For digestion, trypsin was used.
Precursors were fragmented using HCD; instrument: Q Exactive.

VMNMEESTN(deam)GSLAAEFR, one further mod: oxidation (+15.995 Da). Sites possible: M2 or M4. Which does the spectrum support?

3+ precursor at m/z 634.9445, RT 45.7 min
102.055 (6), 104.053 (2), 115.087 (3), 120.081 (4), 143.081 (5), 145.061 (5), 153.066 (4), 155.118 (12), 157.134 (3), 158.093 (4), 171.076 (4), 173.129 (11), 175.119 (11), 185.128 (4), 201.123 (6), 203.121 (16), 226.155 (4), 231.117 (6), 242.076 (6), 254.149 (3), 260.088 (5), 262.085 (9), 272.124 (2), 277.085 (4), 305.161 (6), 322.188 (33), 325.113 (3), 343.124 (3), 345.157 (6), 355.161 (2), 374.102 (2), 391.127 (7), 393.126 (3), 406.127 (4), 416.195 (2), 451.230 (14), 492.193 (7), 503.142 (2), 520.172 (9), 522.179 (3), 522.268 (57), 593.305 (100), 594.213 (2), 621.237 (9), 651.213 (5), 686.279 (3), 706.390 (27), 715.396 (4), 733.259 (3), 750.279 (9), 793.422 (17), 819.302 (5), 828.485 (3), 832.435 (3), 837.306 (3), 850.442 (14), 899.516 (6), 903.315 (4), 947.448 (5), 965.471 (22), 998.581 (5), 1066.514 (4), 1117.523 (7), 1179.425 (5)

Site = M4; peptide = VMNM(ox)EESTN(deam)GSLAAEFR. The site that agrees with b2 at 231.117 and b3 at 345.157 is M4 and not M2.

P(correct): 0.98
What each peak is: 102.055 = E immonium, 104.053 = M immonium, 115.087 = AA-CO internal, 120.081 = F immonium, 143.081 = AA internal, 145.061 = GS internal, 157.134 = LA-CO internal, 158.093 = y1-NH3, 173.129 = SL-CO internal, 175.119 = y1, 185.128 = LA internal, 201.123 = SL internal, 203.121 = a2, 231.117 = b2, 242.076 = N(deam)GS-H2O internal, 260.088 = N(deam)GS internal, 262.085 = NM(ox) internal, 272.124 = AAE internal, 277.085 = M(ox)E internal, 305.161 = y2-NH3, 322.188 = y2, 345.157 = b3, 391.127 = NM(ox)E internal, 393.126 = MNM(ox) internal, 406.127 = M(ox)EE internal, 451.230 = y3, 492.193 = b4, 520.172 = NM(ox)EE internal, 522.268 = y4, 593.305 = y5, 621.237 = b5, 686.279 = b6-CH4SO, 706.390 = y6, 733.259 = b6-NH3, 750.279 = b6, 793.422 = y7, 819.302 = b7-H2O, 832.435 = y8-H2O, 837.306 = b7, 850.442 = y8, 965.471 = y9, 1066.514 = y10, 1179.425 = b11-H2O